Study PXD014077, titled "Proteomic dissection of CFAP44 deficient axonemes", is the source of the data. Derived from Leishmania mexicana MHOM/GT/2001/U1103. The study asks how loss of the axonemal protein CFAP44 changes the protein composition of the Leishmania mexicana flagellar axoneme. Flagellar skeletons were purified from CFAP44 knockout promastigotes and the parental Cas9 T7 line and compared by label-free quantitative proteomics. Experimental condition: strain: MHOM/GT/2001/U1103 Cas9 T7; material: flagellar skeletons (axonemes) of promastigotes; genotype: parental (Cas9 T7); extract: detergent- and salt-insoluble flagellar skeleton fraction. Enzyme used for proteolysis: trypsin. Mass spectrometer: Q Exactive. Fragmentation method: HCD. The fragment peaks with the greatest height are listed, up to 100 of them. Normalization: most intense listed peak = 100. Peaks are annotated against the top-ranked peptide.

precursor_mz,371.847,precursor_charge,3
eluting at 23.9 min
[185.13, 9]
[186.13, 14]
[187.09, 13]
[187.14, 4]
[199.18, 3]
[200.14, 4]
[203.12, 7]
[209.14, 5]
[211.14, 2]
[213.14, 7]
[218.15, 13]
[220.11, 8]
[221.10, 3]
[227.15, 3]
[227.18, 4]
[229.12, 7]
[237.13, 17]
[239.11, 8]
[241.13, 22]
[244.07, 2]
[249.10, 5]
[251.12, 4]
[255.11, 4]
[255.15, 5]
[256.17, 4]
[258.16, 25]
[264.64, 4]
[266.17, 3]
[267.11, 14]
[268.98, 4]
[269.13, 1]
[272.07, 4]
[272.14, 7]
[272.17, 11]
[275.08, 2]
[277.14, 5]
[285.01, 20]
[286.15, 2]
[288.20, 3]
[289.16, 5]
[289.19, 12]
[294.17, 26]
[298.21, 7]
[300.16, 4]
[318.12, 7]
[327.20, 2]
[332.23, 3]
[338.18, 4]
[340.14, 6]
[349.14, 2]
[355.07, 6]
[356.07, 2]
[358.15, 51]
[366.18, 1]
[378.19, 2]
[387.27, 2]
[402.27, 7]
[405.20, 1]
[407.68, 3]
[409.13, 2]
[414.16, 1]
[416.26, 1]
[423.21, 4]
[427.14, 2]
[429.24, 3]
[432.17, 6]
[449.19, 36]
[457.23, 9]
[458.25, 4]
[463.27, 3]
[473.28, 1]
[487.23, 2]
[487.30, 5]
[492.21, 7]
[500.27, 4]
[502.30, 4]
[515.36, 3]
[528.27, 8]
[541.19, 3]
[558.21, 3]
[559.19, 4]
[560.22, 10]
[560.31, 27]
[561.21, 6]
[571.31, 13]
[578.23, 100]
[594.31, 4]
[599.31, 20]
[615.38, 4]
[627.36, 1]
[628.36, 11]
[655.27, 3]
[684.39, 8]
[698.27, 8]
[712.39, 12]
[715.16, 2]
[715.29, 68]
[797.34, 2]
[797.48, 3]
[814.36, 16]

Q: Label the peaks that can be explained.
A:
* 289.16 = y2
* 449.19 = y3
* 578.23 = y4
* 715.29 = y5
* 358.15 = y5^2+
* 814.36 = y6
* 407.68 = y6^2+
* 272.14 = y2-NH3
* 432.17 = y3-NH3
* 560.22 = y4-H2O
* 561.21 = y4-NH3
* 698.27 = y5-NH3
* 349.14 = y5-H2O^2+
* 797.34 = y6-NH3
* 492.21 = y7-NH3^2+
* 272.17 = a2
* 366.18 = VHE internal
* 409.13 = HEC(+57.02)-H2O internal
* 423.21 = WVH internal
* 427.14 = HEC(+57.02) internal

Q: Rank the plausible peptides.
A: LWVHEC(+57.02)NR
Estimated probability: 0.99
Competing matches: nothing close
Looks chimeric with: RHYAALLAAK [z=3] - y2 218.15, y3 289.19, b2 294.17, y4 402.27, b3 457.23, y5 515.36, b4 528.27, b5 599.31, b6 712.39